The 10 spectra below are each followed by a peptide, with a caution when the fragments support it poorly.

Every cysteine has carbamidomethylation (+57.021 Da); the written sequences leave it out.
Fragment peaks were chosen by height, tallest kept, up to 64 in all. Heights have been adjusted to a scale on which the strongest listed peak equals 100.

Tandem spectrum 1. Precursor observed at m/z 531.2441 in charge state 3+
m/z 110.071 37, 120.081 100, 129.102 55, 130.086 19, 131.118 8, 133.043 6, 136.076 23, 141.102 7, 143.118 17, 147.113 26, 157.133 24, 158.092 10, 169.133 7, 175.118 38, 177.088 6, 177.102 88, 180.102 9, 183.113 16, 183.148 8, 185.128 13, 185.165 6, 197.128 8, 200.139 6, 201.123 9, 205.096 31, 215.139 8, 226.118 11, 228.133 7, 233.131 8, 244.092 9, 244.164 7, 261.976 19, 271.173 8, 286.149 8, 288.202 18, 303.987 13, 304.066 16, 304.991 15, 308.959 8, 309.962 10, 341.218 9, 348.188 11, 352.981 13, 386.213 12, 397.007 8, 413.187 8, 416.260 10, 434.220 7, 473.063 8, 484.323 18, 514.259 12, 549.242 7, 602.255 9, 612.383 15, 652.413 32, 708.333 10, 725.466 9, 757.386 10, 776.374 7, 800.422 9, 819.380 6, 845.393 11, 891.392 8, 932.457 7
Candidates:
1. GFALNDEHCSLSNK	highly likely
Calculated monoisotopic mass: 1590.7097 Da
Precursor error: +0.5 ppm
Share of listed intensity explained: 40%
Species: Rattus norvegicus
Assigned peaks:
147.11	y1+
348.19	y3+
708.33	y6+
845.39	y7+
602.26	y10++
205.10	b2+
129.10	y1-H2O+
130.09	y1-NH3+
177.10	a2+
110.07	imm(H)
120.08	imm(F)
133.04	imm(C(cam))

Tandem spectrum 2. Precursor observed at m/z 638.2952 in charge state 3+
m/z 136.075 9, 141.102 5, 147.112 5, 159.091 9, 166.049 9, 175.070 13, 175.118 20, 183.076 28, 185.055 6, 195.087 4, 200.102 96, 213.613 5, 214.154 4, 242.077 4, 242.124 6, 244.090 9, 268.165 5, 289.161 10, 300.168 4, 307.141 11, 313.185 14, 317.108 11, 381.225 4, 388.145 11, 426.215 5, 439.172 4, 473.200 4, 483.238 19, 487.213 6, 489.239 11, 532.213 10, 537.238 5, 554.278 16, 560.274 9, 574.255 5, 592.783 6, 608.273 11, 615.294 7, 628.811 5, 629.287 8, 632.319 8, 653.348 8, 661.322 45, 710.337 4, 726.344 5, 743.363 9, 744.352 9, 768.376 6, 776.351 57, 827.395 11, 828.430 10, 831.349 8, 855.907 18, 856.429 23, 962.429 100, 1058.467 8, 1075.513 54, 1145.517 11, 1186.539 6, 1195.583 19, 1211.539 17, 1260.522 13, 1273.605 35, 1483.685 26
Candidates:
1. DSGGISDRDLEDVAGHGGR	almost certain
Calculated monoisotopic mass: 1911.8671 Da
Precursor error: -1.7 ppm
Share of listed intensity explained: 23%
Species: Rattus norvegicus
Assigned peaks:
175.12	y1+
289.16	y3+
426.22	y4+
213.61	y4++
483.24	y5+
242.12	y5++
554.28	y6+
653.35	y7+
768.38	y8+
1483.69	y14+
827.40	y16++
855.91	y17++
317.11	b4+
1145.52	b11+
1260.52	b12+
632.32	y12-H2O++
185.06	b2-H2O+
242.08	b3-H2O+
175.07	a2+

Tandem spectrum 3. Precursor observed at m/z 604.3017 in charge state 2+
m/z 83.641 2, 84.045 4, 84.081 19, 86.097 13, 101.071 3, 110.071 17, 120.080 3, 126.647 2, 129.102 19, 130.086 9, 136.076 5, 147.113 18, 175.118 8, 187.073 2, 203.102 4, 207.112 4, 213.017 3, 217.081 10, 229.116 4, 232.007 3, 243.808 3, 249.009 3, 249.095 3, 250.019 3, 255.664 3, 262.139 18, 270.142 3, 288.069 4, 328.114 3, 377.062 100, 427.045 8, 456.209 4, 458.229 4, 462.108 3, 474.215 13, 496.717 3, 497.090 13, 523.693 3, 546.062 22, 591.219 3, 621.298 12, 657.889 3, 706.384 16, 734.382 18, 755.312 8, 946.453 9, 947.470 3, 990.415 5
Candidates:
1. RTEAYLPDDK	almost certain
Calculated monoisotopic mass: 1206.5881 Da
Precursor error: +0.6 ppm
Share of listed intensity explained: 42%
Assigned peaks:
147.11	y1+
262.14	y2+
474.22	y4+
458.23	b4+
621.30	b5+
734.38	b6+
946.45	b8+
129.10	y1-H2O+
130.09	y1-NH3+
456.21	y4-H2O+
706.38	a6+
328.11	int PDD
84.05	imm(E-H2O)
84.08	imm(K-NH3)
86.10	imm(L/I)
136.08	imm(Y)

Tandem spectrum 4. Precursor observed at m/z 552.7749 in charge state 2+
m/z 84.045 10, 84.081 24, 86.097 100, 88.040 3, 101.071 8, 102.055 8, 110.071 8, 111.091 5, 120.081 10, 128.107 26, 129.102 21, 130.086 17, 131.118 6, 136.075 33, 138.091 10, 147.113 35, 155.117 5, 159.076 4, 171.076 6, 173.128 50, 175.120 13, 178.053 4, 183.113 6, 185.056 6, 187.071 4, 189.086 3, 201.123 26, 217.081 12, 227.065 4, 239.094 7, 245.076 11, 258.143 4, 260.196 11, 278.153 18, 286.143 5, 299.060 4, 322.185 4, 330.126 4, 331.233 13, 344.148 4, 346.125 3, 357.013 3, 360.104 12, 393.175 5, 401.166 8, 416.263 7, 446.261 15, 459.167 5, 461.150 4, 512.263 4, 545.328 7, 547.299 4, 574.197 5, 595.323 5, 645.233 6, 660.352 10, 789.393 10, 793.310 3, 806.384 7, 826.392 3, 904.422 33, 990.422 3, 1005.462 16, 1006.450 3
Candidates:
1. VTDEDVDALK	almost certain
Calculated monoisotopic mass: 1103.5346 Da
Precursor error: +0.6 ppm
Share of listed intensity explained: 67%
Species: Rattus norvegicus
Assigned peaks:
147.11	y1+
260.20	y2+
331.23	y3+
446.26	y4+
545.33	y5+
660.35	y6+
789.39	y7+
904.42	y8+
1005.46	y9+
201.12	b2+
129.10	y1-H2O+
130.09	y1-NH3+
183.11	b2-H2O+
173.13	a2+
159.08	int DA-CO
187.07	int DA
189.09	int TD-CO
217.08	int TD
227.07	int DE-H2O
245.08	int DE
330.13	int DVD
346.13	int TDE
360.10	int DED
401.17	int DVDA
459.17	int DEDV
461.15	int TDED
84.05	imm(E-H2O)
84.08	imm(K-NH3)
86.10	imm(L/I)
88.04	imm(D)
102.06	imm(E)

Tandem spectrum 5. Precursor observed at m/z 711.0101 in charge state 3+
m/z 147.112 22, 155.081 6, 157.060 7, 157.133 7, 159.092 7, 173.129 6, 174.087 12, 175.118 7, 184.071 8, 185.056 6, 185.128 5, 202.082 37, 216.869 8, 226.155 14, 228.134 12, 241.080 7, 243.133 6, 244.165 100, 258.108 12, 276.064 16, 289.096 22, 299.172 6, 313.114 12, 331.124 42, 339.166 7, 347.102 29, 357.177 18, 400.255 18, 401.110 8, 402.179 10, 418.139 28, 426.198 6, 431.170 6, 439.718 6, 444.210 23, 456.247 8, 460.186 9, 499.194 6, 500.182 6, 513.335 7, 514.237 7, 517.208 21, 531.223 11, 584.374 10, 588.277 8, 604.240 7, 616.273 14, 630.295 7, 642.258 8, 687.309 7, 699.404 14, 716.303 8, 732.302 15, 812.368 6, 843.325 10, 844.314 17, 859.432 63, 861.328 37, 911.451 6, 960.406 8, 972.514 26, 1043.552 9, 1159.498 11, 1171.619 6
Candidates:
1. NSEICQEVQAICDALGVPK	almost certain
Calculated monoisotopic mass: 2130.0085 Da
Precursor error: -0.0 ppm
Share of listed intensity explained: 83%
Assigned peaks:
147.11	y1+
244.17	y2+
400.26	y4+
513.34	y5+
584.37	y6+
699.40	y7+
859.43	y8+
972.51	y9+
1043.55	y10+
1171.62	y11+
202.08	b2+
331.12	b3+
444.21	b4+
604.24	b5+
732.30	b6+
861.33	b7+
960.41	b8+
1159.50	b10+
226.16	y2-H2O+
184.07	b2-H2O+
185.06	b2-NH3+
313.11	b3-H2O+
426.20	b4-H2O+
843.33	b7-H2O+
844.31	b7-NH3+
174.09	a2+
157.13	int AI-CO
185.13	int AI
228.13	int VQ
243.13	int EI
258.11	int QE
276.06	int CD
289.10	int CQ
299.17	int VQA
339.17	int QEV-H2O
347.10	int CDA
357.18	int QEV
402.18	int ICQ
418.14	int CQE
460.19	int AICD
517.21	int CQEV
531.22	int EICQ

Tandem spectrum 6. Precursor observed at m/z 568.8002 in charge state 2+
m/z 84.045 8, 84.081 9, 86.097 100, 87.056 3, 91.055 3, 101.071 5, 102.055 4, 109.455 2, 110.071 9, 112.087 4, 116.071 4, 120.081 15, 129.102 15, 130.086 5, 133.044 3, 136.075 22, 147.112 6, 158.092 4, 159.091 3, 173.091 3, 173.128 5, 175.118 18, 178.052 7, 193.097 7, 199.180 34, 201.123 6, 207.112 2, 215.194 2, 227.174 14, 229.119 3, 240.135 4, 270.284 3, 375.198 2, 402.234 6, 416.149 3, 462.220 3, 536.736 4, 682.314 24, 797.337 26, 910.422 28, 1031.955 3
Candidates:
1. LLLDGYSAER	almost certain
Calculated monoisotopic mass: 1135.5873 Da
Precursor error: -1.3 ppm
Share of listed intensity explained: 69%
Species: Rattus norvegicus
Assigned peaks:
175.12	y1+
375.20	y3+
682.31	y6+
797.34	y7+
910.42	y8+
227.17	b2+
158.09	y1-NH3+
199.18	a2+
201.12	int LD-CO
229.12	int LD
84.05	imm(E-H2O)
86.10	imm(L/I)
102.06	imm(E)
112.09	imm(R-NH3)
136.08	imm(Y)

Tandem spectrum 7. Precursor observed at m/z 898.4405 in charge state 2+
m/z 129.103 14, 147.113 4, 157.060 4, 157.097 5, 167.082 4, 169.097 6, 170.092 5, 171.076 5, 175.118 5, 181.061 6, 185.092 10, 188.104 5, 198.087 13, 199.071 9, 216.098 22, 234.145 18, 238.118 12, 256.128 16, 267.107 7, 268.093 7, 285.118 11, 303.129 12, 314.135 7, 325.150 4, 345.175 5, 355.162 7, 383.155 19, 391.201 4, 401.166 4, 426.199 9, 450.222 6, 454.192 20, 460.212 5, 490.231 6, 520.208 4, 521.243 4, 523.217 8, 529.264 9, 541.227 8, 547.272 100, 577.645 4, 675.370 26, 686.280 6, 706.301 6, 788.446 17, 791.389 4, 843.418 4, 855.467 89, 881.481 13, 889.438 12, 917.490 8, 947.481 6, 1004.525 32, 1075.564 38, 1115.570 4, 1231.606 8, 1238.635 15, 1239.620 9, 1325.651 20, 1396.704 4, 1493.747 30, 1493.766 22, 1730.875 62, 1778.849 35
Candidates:
1. QSSPASYASELKPSESK	almost certain
Calculated monoisotopic mass: 1794.8636 Da
Precursor error: +1.6 ppm
Share of listed intensity explained: 61%
Species: Rattus norvegicus
Assigned peaks:
147.11	y1+
234.15	y2+
450.22	y4+
547.27	y5+
675.37	y6+
788.45	y7+
917.49	y8+
1004.53	y9+
1075.56	y10+
1238.64	y11+
1325.65	y12+
1396.70	y13+
1493.75	y14+
216.10	b2+
303.13	b3+
129.10	y1-H2O+
345.18	y3-H2O+
529.26	y5-H2O+
198.09	b2-H2O+
199.07	b2-NH3+
285.12	b3-H2O+
383.16	b4-NH3+
454.19	b5-NH3+
541.23	b6-NH3+
1231.61	b12-H2O+
188.10	a2+
889.44	parent-H2O++
157.10	int SP-CO
167.08	int SP-H2O
169.10	int PA
185.09	int SP
238.12	int SPA-H2O
256.13	int SPA
314.14	int PSE
401.17	int PSES
490.23	int PASYA

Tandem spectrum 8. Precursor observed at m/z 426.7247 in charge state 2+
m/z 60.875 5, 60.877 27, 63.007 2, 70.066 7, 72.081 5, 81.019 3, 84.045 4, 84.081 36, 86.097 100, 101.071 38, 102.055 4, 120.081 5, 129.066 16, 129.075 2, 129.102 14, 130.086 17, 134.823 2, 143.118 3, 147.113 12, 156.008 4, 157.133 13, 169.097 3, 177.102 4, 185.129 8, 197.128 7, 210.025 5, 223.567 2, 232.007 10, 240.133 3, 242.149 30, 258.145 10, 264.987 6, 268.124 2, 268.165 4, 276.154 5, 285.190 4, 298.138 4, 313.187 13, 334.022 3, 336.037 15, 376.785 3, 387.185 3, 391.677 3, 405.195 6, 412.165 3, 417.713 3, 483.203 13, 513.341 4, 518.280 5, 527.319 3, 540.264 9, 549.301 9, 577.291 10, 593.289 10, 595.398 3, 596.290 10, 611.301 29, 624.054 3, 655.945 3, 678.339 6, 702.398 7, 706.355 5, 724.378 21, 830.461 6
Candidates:
1. QIFTSEK	highly likely
Calculated monoisotopic mass: 851.4389 Da
Precursor error: -4.7 ppm
Share of listed intensity explained: 56%
Species: Rattus norvegicus
Assigned peaks:
147.11	y1+
276.15	y2+
611.30	y5+
724.38	y6+
242.15	b2+
577.29	b5+
129.10	y1-H2O+
130.09	y1-NH3+
258.15	y2-H2O+
593.29	y5-H2O+
101.07	a1+
549.30	a5+
84.05	imm(E-H2O)
84.08	imm(K-NH3)
86.10	imm(L/I)
102.06	imm(E)
120.08	imm(F)

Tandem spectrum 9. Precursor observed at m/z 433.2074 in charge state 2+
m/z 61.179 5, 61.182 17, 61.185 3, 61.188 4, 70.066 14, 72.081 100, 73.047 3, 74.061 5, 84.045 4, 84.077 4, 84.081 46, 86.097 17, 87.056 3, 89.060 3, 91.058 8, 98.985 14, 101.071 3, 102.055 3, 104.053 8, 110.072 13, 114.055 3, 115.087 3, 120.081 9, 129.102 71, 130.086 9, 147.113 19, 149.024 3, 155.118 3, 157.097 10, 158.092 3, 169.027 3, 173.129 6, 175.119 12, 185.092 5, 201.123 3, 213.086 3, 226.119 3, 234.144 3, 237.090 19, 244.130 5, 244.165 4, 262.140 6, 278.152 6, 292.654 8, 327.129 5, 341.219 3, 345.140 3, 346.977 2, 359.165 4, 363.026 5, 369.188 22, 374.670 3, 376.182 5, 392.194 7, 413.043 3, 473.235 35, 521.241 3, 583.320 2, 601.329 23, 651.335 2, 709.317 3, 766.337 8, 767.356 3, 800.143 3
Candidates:
1. VGSTENMK	almost certain
Calculated monoisotopic mass: 864.4011 Da
Precursor error: -1.0 ppm
Share of listed intensity explained: 51%
Species: Rattus norvegicus
Assigned peaks:
147.11	y1+
278.15	y2+
392.19	y3+
521.24	y4+
709.32	y6+
766.34	y7+
157.10	b2+
244.13	b3+
130.09	y1-NH3+
374.67	y7-H2O++
226.12	b3-H2O+
129.10	a2+
327.13	int TEN-H2O
345.14	int TEN
72.08	imm(V)
74.06	imm(T)
84.05	imm(E-H2O)
84.08	imm(K-NH3)
87.06	imm(N)
102.06	imm(E)
104.05	imm(M)

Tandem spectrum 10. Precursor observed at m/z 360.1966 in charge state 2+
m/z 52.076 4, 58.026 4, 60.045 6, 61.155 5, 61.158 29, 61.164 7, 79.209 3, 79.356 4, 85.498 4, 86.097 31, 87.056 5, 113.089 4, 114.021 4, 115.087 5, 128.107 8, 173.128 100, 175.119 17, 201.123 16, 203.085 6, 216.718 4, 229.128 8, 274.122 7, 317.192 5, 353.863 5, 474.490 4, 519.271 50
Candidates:
1. SIAMAAR	more likely than not
Assigned peaks:
175.12	y1+
317.19	y3+
519.27	y5+
201.12	b2+
229.13	y2-NH3+
60.05	a1+
173.13	a2+
203.09	int AM
274.12	int AMA
86.10	imm(L/I)

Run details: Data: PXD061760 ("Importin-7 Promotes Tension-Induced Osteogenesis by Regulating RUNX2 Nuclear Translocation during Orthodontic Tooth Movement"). The sample material stems from Rattus norvegicus. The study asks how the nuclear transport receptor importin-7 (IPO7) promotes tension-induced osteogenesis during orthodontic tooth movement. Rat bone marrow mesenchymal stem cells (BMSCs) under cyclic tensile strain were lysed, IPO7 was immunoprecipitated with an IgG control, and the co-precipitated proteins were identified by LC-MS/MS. Proteins were digested with trypsin. Spectra from Q Exactive. The peak lists were processed by MaxQuant, which moves fragments of known charge to their 1+ m/z.